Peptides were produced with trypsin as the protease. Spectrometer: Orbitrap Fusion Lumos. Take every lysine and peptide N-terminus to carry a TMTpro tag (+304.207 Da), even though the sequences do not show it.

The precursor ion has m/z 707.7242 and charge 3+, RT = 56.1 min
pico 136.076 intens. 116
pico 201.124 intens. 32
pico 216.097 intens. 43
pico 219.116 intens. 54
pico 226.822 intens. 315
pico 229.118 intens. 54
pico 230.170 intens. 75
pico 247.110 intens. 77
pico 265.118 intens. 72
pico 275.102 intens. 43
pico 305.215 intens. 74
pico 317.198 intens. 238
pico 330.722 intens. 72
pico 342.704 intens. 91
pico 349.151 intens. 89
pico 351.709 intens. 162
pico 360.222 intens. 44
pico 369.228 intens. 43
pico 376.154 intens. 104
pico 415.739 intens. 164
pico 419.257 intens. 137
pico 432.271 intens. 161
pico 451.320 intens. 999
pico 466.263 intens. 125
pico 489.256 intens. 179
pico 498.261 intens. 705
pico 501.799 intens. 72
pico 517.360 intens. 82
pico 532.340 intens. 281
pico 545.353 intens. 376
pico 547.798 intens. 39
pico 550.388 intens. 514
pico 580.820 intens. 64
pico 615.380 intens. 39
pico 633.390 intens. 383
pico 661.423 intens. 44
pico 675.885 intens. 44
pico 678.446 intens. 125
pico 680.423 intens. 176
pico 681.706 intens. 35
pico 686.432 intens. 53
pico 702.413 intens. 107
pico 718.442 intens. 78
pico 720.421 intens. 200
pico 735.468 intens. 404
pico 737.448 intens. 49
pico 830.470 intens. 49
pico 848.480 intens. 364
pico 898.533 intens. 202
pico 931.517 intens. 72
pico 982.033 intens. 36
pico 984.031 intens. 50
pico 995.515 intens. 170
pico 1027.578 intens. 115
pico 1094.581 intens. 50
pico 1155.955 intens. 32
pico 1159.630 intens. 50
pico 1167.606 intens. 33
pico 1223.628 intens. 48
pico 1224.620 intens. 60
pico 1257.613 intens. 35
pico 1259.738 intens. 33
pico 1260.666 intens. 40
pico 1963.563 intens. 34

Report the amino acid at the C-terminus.
Lysine (K)

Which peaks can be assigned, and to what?
136.076 (immonium Y), 201.124 (VE-CO internal), 216.097 (SQ internal), 219.116 (M[+15.9949]V-CO internal), 229.118 (VE internal), 247.110 (M[+15.9949]V internal), 305.215 (cleaved tag), 349.151 (YGQ internal), 376.154 (M[+15.9949]VE internal), 419.257 (b1), 451.320 (y1), 532.340 (b2), 550.388 (y2), 615.380 (b3-H2O), 633.390 (b3), 661.423 (y3-NH3), 678.446 (y3), 702.413 (b4-H2O), 718.442 (y4-NH3), 720.421 (b4), 735.468 (y4), 830.470 (b5-H2O), 848.480 (b5), 898.533 (y5), 931.517 (b6-CH4SO), 995.515 (b6), 1027.578 (y6), 1094.581 (b7), 1159.630 (b8-CH4SO), 1223.628 (b8)

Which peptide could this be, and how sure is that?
{"NLTSQM[+15.9949]VEYGQVK": 0.99}

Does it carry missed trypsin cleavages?
None were missed.

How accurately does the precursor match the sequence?
The m/z should be 707.7217 in theory, so the error is +3.5 ppm.

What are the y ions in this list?
y1, y2, y3, y4, y5 and y6.

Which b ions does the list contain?
b1, b2, b3, b4, b5, b6, b7 and b8.